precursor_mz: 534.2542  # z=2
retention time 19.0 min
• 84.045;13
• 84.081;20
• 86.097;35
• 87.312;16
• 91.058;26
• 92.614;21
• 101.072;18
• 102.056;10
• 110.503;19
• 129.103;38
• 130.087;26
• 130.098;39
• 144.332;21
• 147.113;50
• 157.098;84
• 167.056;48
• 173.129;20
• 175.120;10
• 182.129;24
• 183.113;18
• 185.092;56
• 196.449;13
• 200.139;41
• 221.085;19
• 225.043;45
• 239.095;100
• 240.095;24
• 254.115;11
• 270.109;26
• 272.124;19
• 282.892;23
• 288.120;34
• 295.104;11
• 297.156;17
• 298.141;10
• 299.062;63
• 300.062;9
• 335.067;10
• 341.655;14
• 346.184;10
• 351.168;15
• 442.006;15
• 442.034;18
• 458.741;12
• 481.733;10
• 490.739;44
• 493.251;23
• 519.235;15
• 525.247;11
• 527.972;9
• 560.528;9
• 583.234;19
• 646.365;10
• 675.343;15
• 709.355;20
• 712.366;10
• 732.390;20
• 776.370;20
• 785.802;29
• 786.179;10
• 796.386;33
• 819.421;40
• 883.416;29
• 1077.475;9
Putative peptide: SPSSGM[+15.9949]GSTLK
Reliability: 0.99
PTMs: oxidation on M6 | Elemental formula: C42H74N12O18S | Calculated monoisotopic mass: 1066.4965 Da | Error: -2.5 ppm | Intensity explained: 36%
Peaks accounted for:
m/z 84.081: imm(K-NH3)
m/z 86.097: imm(L/I)
m/z 129.103: y1-H2O
m/z 130.087: y1-NH3
m/z 147.113: y1
m/z 157.098: a2
m/z 185.092: b2
m/z 254.115: b3-H2O
m/z 272.124: b3
m/z 458.741: y10-CH4SO++
m/z 481.733: y10-H2O++
m/z 490.739: y10++
m/z 525.247: precursor-H2O++
m/z 709.355: y7
m/z 732.390: y8-CH4SO
m/z 796.386: y8
m/z 819.421: y9-CH4SO
m/z 883.416: y9

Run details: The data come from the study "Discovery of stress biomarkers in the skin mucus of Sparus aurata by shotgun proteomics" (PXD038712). Species of origin: Sparus aurata. Proteins were cut into peptides with trypsin. The mass spectrometer was Q Exactive.